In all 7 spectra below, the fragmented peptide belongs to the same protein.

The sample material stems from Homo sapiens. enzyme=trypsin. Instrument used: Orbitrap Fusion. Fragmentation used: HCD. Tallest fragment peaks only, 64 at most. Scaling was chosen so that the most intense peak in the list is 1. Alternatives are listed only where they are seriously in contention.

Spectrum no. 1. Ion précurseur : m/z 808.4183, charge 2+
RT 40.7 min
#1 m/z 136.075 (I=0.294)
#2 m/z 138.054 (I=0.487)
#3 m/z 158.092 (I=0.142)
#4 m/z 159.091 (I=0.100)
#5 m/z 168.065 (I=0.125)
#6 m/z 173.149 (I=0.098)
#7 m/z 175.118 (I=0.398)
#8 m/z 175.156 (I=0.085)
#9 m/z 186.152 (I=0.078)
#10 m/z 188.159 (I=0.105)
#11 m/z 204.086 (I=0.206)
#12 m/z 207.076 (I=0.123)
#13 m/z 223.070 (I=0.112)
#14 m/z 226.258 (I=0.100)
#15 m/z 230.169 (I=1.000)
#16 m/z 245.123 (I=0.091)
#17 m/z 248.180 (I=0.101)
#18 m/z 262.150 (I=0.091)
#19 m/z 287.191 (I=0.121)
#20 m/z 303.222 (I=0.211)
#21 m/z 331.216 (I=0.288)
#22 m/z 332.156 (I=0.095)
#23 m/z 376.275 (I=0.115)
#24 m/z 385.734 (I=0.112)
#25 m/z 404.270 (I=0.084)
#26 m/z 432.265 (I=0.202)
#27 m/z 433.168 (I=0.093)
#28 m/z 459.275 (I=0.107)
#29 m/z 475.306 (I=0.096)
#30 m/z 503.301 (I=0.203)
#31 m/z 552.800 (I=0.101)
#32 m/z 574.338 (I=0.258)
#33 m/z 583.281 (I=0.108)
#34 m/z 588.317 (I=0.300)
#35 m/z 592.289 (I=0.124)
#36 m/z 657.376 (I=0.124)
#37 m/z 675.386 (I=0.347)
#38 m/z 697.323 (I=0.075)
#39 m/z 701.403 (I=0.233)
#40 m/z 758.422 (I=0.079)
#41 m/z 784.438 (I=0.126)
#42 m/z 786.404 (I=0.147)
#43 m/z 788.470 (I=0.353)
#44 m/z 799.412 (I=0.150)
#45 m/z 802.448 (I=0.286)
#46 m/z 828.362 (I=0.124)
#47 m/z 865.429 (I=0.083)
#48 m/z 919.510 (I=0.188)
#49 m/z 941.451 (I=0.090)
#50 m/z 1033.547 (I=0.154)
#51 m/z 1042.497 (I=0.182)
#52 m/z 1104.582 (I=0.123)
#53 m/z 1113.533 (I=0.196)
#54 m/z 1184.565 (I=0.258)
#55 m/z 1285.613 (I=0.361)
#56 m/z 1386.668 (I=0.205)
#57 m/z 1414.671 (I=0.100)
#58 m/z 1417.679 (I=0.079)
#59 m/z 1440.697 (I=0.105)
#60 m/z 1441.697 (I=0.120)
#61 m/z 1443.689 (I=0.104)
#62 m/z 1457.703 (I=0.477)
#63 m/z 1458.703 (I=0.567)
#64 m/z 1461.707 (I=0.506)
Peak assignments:
| m/z | ion |
|---|---|
| 136.075 | Y immonium |
| 158.092 | y1-NH3 |
| 175.118 | y1 |
| 230.169 | cleaved tag |
| 245.123 | y2-NH3 |
| 262.150 | y2 |
| 303.222 | a1 |
| 331.216 | b1 |
| 332.156 | y3-NH3 |
| 404.270 | a2 |
| 432.265 | b2 |
| 475.306 | a3 |
| 503.301 | b3 |
| 574.338 | b4 |
| 583.281 | y5 |
| 657.376 | b5-H2O |
| 675.386 | b5 |
| 697.323 | y6 |
| 788.470 | b6 |
| 799.412 | precursor-H2O²⁺ |
| 828.362 | y7 |
| 919.510 | b7 |
| 941.451 | y8 |
| 1033.547 | b8 |
| 1042.497 | y9 |
| 1104.582 | b9 |
| 1113.533 | y10 |
| 1184.565 | y11 |
| 1285.613 | y12 |
| 1441.697 | b12 |
Peptide matches:
1. (tmt)-TTAATLMNAYSSR (0.99)

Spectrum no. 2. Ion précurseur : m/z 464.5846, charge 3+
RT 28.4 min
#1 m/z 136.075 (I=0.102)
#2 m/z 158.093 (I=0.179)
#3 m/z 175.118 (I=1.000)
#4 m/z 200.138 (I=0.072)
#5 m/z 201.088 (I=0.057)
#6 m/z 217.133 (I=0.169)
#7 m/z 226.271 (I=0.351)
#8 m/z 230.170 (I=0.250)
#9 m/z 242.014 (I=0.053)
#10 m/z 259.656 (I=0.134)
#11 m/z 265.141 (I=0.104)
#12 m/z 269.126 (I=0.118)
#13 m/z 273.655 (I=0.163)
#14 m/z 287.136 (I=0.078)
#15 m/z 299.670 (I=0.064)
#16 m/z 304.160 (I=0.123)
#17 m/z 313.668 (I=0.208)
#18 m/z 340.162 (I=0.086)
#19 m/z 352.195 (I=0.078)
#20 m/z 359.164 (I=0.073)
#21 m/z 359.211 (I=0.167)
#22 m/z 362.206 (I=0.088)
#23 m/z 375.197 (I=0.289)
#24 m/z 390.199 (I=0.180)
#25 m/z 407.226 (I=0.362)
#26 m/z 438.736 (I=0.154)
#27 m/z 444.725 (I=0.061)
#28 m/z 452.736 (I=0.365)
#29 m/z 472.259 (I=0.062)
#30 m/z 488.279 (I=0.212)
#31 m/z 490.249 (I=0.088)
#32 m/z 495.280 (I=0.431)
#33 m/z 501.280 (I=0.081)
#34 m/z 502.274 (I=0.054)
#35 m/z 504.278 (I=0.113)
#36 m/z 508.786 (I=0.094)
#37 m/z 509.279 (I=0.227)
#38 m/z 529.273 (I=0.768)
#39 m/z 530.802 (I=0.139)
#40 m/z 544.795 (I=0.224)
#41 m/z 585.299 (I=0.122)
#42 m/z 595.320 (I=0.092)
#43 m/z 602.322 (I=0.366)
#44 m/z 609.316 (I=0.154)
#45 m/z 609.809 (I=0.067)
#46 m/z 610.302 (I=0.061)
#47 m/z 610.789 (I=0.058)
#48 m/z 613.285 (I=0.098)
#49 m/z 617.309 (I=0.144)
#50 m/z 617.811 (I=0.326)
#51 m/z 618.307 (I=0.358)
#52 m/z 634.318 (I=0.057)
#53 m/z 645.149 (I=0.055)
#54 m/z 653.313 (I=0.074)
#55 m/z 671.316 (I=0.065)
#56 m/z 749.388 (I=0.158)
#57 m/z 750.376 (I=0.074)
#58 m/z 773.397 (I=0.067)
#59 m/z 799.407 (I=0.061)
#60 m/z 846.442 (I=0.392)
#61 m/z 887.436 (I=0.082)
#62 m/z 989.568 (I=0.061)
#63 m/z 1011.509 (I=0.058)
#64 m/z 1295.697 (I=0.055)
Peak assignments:
| m/z | ion |
|---|---|
| 158.093 | y1-NH3 |
| 175.118 | y1 |
| 201.088 | int AE |
| 230.170 | cleaved tag |
| 265.141 | b2-NH3²⁺ |
| 273.655 | b2²⁺ |
| 287.136 | y2-NH3 |
| 304.160 | y2 |
| 313.668 | b3-NH3²⁺ |
| 362.206 | a1 |
| 375.197 | y3 |
| 390.199 | b1 |
| 452.736 | b5²⁺ |
| 488.279 | y4 |
| 509.279 | b6²⁺ |
| 529.273 | b2-NH3 |
| 544.795 | b7²⁺ |
| 585.299 | y5-NH3 |
| 602.322 | y5 |
| 609.316 | b8²⁺ |
| 749.388 | y6 |
| 773.397 | b4-NH3 |
| 846.442 | y7 |
| 887.436 | b5-NH3 |
Peptide matches:
1. (tmt)-C(cam)RPFNLAER (0.99)

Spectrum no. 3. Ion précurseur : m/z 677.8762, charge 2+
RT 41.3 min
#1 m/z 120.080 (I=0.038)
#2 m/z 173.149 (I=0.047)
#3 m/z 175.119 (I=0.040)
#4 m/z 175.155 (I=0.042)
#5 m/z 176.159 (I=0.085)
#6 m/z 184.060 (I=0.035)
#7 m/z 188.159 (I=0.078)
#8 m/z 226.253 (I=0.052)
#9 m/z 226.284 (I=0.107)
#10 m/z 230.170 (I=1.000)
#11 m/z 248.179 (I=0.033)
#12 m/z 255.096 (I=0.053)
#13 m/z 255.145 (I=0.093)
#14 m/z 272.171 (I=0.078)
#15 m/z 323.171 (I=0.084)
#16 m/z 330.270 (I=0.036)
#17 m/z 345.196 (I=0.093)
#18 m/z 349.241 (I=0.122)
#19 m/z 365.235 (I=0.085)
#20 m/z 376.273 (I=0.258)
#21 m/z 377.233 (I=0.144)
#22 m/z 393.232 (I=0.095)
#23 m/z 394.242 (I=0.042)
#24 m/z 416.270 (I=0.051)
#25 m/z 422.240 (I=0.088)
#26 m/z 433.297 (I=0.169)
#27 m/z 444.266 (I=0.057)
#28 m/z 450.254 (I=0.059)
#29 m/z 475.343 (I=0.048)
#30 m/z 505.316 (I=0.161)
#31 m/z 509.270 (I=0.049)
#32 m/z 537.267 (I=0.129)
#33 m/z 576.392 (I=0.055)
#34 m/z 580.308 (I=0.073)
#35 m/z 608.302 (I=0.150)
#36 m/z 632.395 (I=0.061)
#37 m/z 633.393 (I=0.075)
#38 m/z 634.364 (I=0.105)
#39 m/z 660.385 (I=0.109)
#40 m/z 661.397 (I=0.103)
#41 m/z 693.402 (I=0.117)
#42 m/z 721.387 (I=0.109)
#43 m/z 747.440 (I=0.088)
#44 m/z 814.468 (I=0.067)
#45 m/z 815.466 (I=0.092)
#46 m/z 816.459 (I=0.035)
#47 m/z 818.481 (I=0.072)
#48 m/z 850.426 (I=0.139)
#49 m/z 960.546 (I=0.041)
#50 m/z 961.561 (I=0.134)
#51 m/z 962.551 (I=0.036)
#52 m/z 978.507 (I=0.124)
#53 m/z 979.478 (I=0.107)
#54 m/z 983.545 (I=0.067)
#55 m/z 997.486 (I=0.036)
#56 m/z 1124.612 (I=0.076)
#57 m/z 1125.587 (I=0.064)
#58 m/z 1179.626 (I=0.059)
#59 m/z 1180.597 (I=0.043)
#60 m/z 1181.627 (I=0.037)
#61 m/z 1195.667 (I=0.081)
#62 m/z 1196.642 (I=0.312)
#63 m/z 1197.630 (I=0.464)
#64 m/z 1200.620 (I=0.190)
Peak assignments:
| m/z | ion |
|---|---|
| 120.080 | F immonium |
| 230.170 | cleaved tag |
| 349.241 | a1 |
| 376.273 | y1 |
| 377.233 | b1 |
| 505.316 | y2 |
| 509.270 | a2 |
| 537.267 | b2 |
| 580.308 | a3 |
| 608.302 | b3 |
| 634.364 | y3 |
| 721.387 | b4 |
| 747.440 | y4 |
| 818.481 | y5 |
| 850.426 | b5 |
| 978.507 | y6 |
| 979.478 | b6 |
Peptide matches:
1. (tmt)-FC(cam)ALEEK(tmt) (0.99)

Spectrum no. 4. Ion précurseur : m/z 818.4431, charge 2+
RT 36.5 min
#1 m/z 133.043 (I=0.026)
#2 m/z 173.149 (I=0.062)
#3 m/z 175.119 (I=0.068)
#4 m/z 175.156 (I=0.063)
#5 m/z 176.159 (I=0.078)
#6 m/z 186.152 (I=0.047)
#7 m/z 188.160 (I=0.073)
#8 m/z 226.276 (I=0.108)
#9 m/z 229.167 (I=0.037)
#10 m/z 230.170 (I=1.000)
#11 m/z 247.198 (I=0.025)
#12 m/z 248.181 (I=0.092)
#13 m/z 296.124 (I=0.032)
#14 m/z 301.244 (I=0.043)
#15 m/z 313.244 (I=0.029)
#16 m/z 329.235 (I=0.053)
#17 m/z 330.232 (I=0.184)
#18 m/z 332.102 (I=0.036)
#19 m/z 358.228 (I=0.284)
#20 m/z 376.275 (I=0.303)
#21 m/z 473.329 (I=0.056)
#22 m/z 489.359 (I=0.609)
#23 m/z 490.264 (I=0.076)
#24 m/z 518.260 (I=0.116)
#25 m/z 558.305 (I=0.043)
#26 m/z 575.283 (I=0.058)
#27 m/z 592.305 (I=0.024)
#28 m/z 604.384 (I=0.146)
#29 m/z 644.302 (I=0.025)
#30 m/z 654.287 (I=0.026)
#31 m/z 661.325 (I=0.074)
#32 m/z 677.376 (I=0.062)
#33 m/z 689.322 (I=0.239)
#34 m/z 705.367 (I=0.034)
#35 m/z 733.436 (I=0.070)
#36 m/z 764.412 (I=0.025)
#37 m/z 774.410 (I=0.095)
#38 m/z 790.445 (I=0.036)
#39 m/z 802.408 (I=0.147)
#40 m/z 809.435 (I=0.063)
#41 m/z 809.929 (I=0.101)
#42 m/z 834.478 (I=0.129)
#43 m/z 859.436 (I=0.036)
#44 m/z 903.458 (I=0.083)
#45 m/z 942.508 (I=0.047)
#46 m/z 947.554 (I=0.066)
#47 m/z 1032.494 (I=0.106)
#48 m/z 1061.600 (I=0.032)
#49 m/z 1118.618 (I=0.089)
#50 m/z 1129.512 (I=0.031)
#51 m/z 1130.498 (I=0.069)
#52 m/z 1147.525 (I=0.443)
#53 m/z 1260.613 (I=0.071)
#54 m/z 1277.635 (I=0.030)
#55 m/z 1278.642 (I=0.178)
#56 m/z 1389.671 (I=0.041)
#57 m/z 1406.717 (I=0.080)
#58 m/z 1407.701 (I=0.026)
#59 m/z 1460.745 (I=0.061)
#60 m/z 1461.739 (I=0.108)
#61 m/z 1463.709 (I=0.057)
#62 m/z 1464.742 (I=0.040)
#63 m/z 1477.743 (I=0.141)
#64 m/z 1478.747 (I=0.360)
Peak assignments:
| m/z | ion |
|---|---|
| 133.043 | C(cam) immonium |
| 230.170 | cleaved tag |
| 330.232 | a1 |
| 332.102 | int C(cam)GN |
| 358.228 | b1 |
| 376.275 | y1 |
| 489.359 | y2 |
| 490.264 | a2 |
| 518.260 | b2 |
| 575.283 | b3 |
| 604.384 | y3 |
| 661.325 | a4 |
| 689.322 | b4 |
| 733.436 | y4 |
| 774.410 | a5 |
| 802.408 | b5 |
| 809.435 | precursor-H2O²⁺ |
| 809.929 | precursor-NH3²⁺ |
| 834.478 | y5 |
| 903.458 | b6 |
| 947.554 | y6 |
| 1032.494 | b7 |
| 1061.600 | y7 |
| 1118.618 | y8 |
| 1129.512 | b8-H2O |
| 1130.498 | b8-NH3 |
| 1147.525 | b8 |
| 1260.613 | b9 |
| 1278.642 | y9 |
Peptide matches:
1. (tmt)-QC(cam)GNLTEDLK(tmt) (0.99)

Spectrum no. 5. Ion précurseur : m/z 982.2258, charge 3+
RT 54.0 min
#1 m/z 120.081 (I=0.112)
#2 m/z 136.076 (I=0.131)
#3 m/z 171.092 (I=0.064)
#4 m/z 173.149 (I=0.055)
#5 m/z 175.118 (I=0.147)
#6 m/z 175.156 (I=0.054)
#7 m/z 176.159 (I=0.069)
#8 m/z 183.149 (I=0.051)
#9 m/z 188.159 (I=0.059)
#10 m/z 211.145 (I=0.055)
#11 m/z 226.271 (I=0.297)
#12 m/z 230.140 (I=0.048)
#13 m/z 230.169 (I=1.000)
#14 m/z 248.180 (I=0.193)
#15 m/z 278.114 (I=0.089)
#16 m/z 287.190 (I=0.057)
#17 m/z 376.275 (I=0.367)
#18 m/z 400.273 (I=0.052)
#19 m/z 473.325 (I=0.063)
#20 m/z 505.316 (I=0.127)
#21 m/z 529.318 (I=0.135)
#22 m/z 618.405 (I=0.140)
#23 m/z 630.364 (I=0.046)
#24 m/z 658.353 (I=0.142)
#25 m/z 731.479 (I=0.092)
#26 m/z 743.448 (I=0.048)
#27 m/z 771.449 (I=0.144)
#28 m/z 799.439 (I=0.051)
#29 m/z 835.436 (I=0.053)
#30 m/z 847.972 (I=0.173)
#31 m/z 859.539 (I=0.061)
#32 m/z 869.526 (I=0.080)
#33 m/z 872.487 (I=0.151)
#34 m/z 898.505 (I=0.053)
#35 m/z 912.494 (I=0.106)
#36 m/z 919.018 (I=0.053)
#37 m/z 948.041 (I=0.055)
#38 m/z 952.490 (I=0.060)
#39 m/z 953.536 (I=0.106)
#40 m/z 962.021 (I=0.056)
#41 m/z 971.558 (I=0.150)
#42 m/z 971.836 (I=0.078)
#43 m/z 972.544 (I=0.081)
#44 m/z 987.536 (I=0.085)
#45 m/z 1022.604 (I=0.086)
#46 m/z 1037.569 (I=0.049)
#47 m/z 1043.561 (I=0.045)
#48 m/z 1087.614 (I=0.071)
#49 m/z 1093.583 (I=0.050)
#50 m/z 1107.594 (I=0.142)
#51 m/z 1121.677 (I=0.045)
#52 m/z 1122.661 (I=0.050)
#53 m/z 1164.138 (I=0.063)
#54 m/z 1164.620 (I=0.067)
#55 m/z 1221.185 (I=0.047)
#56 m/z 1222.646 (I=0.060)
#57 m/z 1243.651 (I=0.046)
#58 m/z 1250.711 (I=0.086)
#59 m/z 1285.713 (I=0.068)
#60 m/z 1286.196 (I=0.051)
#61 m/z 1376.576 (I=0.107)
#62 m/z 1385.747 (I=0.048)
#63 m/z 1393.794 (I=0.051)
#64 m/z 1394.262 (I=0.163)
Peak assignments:
| m/z | ion |
|---|---|
| 136.076 | Y immonium |
| 230.169 | cleaved tag |
| 287.190 | b1 |
| 376.275 | y1 |
| 400.273 | b2 |
| 505.316 | y2 |
| 529.318 | b3 |
| 618.405 | y3 |
| 630.364 | a4 |
| 658.353 | b4 |
| 731.479 | y4 |
| 743.448 | a5 |
| 771.449 | b5 |
| 847.972 | b11²⁺ |
| 859.539 | y5 |
| 872.487 | b6 |
| 912.494 | b12²⁺ |
| 919.018 | y11²⁺ |
| 953.536 | b7-H2O |
| 962.021 | b13²⁺ |
| 971.558 | b7 |
| 1022.604 | y6 |
| 1043.561 | b14²⁺ |
| 1087.614 | y14²⁺ |
| 1107.594 | b15²⁺ |
| 1121.677 | y7 |
| 1164.138 | b16²⁺ |
| 1222.646 | b9 |
| 1250.711 | y8 |
Peptide matches:
1. (tmt)-GLEEITVHNK(tmt)DEVYQILEK(tmt) (0.99)

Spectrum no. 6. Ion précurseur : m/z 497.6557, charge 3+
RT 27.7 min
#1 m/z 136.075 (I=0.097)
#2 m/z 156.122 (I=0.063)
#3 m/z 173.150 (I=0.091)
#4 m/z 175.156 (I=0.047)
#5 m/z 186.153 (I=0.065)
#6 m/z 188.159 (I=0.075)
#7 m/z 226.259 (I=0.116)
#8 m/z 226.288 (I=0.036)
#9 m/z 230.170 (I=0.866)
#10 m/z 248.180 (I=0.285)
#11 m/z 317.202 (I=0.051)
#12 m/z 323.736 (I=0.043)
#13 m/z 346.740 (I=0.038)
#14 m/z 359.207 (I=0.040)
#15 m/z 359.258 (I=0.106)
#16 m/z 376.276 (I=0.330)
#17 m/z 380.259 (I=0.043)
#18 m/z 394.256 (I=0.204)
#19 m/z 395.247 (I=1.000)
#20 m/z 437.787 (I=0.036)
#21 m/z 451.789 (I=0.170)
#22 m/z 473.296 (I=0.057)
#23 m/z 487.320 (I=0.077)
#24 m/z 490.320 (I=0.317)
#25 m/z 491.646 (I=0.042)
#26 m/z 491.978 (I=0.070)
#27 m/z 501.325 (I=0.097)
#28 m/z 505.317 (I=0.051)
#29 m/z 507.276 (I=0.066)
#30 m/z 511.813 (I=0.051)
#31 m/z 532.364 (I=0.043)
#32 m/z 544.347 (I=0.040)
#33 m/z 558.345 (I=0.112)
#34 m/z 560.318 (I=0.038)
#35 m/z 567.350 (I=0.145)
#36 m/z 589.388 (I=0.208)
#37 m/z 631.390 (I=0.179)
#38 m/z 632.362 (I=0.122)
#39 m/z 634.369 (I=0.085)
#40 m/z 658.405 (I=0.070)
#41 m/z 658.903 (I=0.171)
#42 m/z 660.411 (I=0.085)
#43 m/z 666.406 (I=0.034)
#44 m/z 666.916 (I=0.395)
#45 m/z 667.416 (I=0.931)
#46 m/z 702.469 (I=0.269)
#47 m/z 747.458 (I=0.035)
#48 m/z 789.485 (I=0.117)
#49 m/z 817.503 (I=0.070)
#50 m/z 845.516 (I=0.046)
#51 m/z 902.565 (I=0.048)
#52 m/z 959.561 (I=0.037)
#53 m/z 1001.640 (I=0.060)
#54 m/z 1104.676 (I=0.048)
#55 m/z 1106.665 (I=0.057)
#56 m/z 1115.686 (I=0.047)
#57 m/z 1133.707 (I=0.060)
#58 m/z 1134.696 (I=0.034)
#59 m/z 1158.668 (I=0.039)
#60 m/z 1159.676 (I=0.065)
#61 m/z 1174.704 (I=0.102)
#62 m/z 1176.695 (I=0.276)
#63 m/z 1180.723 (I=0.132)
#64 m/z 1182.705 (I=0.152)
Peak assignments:
| m/z | ion |
|---|---|
| 230.170 | cleaved tag |
| 317.202 | b1 |
| 376.276 | y1 |
| 395.247 | b3²⁺ |
| 451.789 | b4²⁺ |
| 473.296 | y2-NH3 |
| 490.320 | y2 |
| 491.646 | precursor-H2O³⁺ |
| 491.978 | precursor-NH3³⁺ |
| 501.325 | b5²⁺ |
| 558.345 | b6²⁺ |
| 589.388 | y3 |
| 702.469 | y4 |
| 789.485 | b3 |
| 817.503 | y5 |
| 902.565 | b4 |
| 1001.640 | b5 |
| 1115.686 | b6 |
Peptide matches:
1. (tmt)-SK(tmt)DIVNK(tmt) (0.99)

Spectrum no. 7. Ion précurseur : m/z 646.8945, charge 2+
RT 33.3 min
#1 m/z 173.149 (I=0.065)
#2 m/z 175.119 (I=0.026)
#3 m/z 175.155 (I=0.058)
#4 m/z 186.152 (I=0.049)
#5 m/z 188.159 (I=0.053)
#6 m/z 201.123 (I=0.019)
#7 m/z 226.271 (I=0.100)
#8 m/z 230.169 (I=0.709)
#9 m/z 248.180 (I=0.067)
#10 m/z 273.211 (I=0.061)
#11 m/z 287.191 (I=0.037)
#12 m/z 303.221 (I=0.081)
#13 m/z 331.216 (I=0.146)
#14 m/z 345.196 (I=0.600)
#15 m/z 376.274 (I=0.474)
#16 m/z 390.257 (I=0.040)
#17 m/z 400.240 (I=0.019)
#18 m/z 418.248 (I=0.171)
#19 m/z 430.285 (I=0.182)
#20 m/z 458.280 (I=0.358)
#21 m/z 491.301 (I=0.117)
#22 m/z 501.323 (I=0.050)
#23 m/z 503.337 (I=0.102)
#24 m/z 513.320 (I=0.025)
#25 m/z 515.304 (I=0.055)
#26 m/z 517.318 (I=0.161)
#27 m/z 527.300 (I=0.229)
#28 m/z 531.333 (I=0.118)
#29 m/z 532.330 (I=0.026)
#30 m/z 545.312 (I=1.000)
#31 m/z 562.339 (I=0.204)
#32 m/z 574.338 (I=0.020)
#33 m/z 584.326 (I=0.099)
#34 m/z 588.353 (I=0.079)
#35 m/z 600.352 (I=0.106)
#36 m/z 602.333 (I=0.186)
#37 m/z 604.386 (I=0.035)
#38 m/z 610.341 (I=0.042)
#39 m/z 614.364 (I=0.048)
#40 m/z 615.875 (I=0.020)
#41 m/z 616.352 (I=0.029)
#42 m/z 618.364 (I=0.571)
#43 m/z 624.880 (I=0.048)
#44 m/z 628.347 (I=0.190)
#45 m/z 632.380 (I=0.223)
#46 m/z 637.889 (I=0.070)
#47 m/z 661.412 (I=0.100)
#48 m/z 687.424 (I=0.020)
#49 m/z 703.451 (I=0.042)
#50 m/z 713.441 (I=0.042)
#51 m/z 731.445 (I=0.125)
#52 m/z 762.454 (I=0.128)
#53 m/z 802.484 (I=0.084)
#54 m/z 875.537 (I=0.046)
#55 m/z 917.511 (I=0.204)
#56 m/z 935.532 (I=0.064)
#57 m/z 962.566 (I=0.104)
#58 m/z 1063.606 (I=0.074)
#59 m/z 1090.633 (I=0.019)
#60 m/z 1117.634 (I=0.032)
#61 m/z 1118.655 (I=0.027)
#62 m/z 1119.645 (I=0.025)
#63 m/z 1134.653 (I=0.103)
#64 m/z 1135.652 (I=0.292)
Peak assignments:
| m/z | ion |
|---|---|
| 201.123 | int SL |
| 230.169 | cleaved tag |
| 303.221 | a1 |
| 331.216 | b1 |
| 376.274 | y1 |
| 390.257 | a2 |
| 400.240 | b2-H2O |
| 418.248 | b2 |
| 491.301 | y2 |
| 503.337 | a3 |
| 513.320 | b3-H2O |
| 531.333 | b3 |
| 545.312 | y3-NH3 |
| 562.339 | y3 |
| 604.386 | a4 |
| 614.364 | b4-H2O |
| 632.380 | b4 |
| 637.889 | precursor-H2O²⁺ |
| 661.412 | y4 |
| 703.451 | a5 |
| 713.441 | b5-H2O |
| 731.445 | b5 |
| 762.454 | y5 |
| 802.484 | b6 |
| 875.537 | y6 |
| 917.511 | b7 |
| 962.566 | y7 |
Peptide matches:
1. (tmt)-TSLTVADK(tmt) (0.99)

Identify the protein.
Kinesin-like protein KIF11 (KIF11, P52732).

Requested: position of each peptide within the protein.
CRPFNLAER (25-33), GLEEITVHNKDEVYQILEK (198-216), TTAATLMNAYSSR (222-234), TSLTVADK (660-667), QCGNLTEDLK (703-712), FCALEEK (733-739), SKDIVNK (758-764).

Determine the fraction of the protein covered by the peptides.
Coverage 7% (73/1056 residues).